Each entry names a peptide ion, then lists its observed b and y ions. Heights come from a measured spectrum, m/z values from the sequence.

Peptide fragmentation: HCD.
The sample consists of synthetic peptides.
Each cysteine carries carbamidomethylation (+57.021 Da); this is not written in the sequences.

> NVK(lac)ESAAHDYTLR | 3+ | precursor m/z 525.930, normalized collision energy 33
(175.119, 0.364) "y1"; (214.119, 0.161) "b2"; (288.203, 0.072) "y2"; (389.251, 0.083) "y3"; (402.704, 0.360) "y6^2+";
(414.235, 0.105) "b3"; (438.222, 0.180) "y7^2+"; (455.225, 0.036) "b8^2+"; (473.741, 0.138) "y8^2+"; (517.257, 0.431) "y9^2+";
(552.314, 0.428) "y4"; (581.778, 0.383) "y10^2+"; (594.270, 0.020) "b10^2+"; (667.341, 0.599) "y5"; (681.836, 1.000) "y11^2+";
(731.370, 0.045) "y12^2+"; (772.384, 0.016) "b7"; (804.400, 0.658) "y6"; (875.437, 0.418) "y7"; (946.474, 0.249) "y8";
(1033.506, 0.588) "y9"; (1162.549, 0.187) "y10"

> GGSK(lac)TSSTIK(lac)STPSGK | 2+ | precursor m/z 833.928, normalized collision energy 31
(115.050, 0.013) "b2"; (147.113, 0.028) "y1"; (202.082, 0.021) "b3"; (204.134, 0.115) "y2"; (291.166, 0.089) "y3";
(388.219, 1.000) "y4"; (402.198, 0.062) "b4"; (446.225, 0.008) "b9^2+"; (489.267, 0.203) "y5"; (495.777, 0.004) "y9^2+";
(503.246, 0.115) "b5"; (576.299, 0.323) "y6"; (590.278, 0.026) "b6"; (640.322, 0.011) "b12^2+"; (677.310, 0.022) "b7";
(733.391, 0.018) "y13^2+"; (776.415, 0.352) "y7"; (778.358, 0.024) "b8"; (805.418, 0.011) "y15^2+"; (889.499, 0.120) "y8";
(891.442, 0.018) "b9"; (990.547, 0.132) "y9"; (1077.579, 0.245) "y10"; (1091.558, 0.006) "b10"; (1164.611, 0.436) "y11";
(1178.590, 0.005) "b11"; (1265.658, 0.433) "y12"; (1279.638, 0.001) "b12"; (1465.774, 0.007) "y13"

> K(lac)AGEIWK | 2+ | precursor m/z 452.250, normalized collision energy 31
(147.113, 0.735) "y1"; (272.160, 0.239) "b2"; (329.182, 0.123) "b3"; (333.192, 0.492) "y2"; (352.192, 0.027) "y6^2+";
(379.198, 0.022) "b6^2+"; (446.276, 0.075) "y3"; (458.225, 0.392) "b4"; (571.309, 0.093) "b5"; (575.319, 0.075) "y4";
(632.340, 1.000) "y5"; (703.377, 0.532) "y6"

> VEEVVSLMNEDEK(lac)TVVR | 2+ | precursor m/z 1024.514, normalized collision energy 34
(175.119, 0.690) "y1"; (229.118, 0.791) "b2"; (274.187, 0.078) "y2"; (358.161, 1.000) "b3"; (457.229, 0.726) "b4";
(524.269, 0.079) "y8^2+"; (556.298, 0.072) "b5"; (674.420, 0.132) "y5"; (756.414, 0.075) "b7"; (803.462, 0.236) "y6";
(918.489, 0.240) "y7"; (1047.532, 0.179) "y8"; (1161.575, 0.607) "y9"; (1292.615, 0.742) "y10"; (1405.699, 0.269) "y11";
(1492.731, 0.720) "y12"; (1591.800, 0.379) "y13"

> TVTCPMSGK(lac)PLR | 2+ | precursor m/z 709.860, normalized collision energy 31
(175.119, 0.110) "y1"; (201.123, 0.395) "b2"; (288.203, 0.008) "y2"; (302.171, 0.143) "b3"; (365.216, 0.006) "y6^2+";
(385.256, 0.169) "y3"; (430.737, 0.007) "y7^2+"; (479.263, 0.230) "y8^2+"; (559.254, 0.001) "b5"; (585.372, 0.015) "y4";
(642.393, 0.129) "y5"; (729.425, 0.179) "y6"; (834.348, 0.002) "b8"; (860.466, 0.073) "y7"; (957.519, 1.000) "y8";
(1244.601, 0.001) "b11"

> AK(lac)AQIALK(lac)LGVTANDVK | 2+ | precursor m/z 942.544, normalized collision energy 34
(147.113, 0.096) "y1"; (246.181, 0.137) "y2"; (272.160, 1.000) "b2"; (343.198, 0.618) "b3"; (361.208, 0.071) "y3";
(402.217, 0.065) "y8^2+"; (471.256, 0.276) "b4"; (475.251, 0.188) "y4"; (546.288, 0.254) "y5"; (584.340, 0.193) "b5";
(647.336, 0.474) "y6"; (655.377, 0.099) "b6"; (746.404, 0.153) "y7"; (768.461, 0.100) "b7"; (803.426, 0.743) "y8";
(916.510, 0.520) "y9"; (968.578, 0.053) "b8"; (1116.626, 0.389) "y10"; (1229.710, 0.365) "y11"; (1300.747, 0.594) "y12";
(1413.831, 0.217) "y13"; (1541.890, 0.059) "y14"; (1612.927, 0.089) "y15"